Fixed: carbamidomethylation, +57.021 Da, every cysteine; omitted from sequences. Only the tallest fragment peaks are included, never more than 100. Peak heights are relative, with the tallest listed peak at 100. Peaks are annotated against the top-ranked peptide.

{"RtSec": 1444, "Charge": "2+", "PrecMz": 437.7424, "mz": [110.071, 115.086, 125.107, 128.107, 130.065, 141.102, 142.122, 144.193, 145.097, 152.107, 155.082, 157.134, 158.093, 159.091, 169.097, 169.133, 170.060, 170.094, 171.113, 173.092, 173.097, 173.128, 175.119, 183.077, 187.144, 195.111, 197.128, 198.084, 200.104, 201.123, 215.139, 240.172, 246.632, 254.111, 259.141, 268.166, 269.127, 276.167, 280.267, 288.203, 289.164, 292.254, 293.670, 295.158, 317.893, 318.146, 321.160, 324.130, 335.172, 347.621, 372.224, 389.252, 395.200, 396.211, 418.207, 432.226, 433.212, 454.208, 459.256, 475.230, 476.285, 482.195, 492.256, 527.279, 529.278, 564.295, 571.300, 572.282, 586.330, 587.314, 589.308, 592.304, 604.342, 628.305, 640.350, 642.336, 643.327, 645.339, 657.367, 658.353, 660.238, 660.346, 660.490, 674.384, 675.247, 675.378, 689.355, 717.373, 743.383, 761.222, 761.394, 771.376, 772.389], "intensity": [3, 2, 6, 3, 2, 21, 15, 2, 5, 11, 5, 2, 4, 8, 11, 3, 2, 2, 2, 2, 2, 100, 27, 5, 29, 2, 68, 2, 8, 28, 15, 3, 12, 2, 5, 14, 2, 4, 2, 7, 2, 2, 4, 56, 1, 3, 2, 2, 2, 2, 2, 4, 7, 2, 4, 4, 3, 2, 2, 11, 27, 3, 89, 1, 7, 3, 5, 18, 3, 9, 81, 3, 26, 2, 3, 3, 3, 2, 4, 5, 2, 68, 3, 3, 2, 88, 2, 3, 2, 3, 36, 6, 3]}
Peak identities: y1 +R 175.12, y3 +GY 395.20, y4 +P 492.26, y4 2+ 246.63, y5 +P 589.31, y5 2+ 295.16, y6 +A 660.35, y7 +T 761.39, b2 +LT 215.14, y1-NH3 158.09, y2-NH3 321.16, y4-NH3 475.23, y5-NH3 572.28, y7-H2O 743.38, b2-H2O 197.13, b3-H2O 268.17, a2 187.14, AP-CO internal 141.10, TA-CO internal 145.10, PG internal 155.08, AP internal 169.10, TA internal 173.09, PP internal 195.11, PGY internal 318.15
Peptide call: LTAPPGYR
How sure: near certain
Other possibilities: none in contention
Modifications: none; Formula: C40H63N11O11; Precursor mass error: -0.7 ppm; Intensity explained: 54%; Bond coverage: 6 of 7; Protein match: Mannan-binding lectin serine protease 2 (MASP2, O00187); Position in protein: 49-56; Organism: Homo sapiens; Measured neutral mass: 873.470 Da; Residues the ladder does not order: G6-Y7

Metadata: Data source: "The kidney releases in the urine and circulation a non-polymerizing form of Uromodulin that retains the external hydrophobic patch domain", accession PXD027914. The sample derives from Homo sapiens. Sample conditions: material: urine; method: Orbitrap Exploris 480, FAIMS 3 compensation voltages, 180 min gradient. The proteins were cleaved with trypsin. Fragmented by HCD.